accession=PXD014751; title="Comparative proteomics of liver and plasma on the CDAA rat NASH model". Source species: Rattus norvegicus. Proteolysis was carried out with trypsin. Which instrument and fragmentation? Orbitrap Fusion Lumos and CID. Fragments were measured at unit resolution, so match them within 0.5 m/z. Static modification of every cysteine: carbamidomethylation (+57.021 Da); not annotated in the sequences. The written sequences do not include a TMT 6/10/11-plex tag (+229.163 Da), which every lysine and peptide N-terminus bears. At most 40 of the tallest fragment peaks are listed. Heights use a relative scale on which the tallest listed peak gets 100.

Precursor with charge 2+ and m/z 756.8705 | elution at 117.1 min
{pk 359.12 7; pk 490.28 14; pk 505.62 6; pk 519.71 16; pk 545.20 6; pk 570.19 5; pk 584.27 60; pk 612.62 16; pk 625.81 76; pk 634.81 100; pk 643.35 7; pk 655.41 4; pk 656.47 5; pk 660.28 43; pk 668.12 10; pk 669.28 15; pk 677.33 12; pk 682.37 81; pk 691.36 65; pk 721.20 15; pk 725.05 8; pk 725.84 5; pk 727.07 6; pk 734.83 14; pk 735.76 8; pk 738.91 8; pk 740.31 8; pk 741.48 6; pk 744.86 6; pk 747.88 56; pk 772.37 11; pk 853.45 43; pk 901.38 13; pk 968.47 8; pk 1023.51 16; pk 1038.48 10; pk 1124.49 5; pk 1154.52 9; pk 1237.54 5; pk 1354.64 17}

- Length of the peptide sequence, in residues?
  11 residues in total.

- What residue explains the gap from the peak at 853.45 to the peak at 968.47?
  Taking the difference yields 115.02, in agreement with aspartate (D), residue mass 115.03.

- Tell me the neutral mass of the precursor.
  1511.726 Da = 2 × (m/z − 1.00728).

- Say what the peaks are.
  490.28,y4
853.45,y7
968.47,y8
1154.52,y10
359.12,b1
545.20,b3
660.28,b4
1023.51,b7
1124.49,b8
1237.54,b9
643.35,b4-NH3
747.88,p-H2O^2

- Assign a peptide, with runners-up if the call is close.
  EGEDFSETLTR (confidence 99%)

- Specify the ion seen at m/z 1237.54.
  The annotation at m/z 1237.54 is b9, which stands for the first 9 residues (EGEDFSETL), charge 1+.

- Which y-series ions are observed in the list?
  y4, y7, y8 and y10.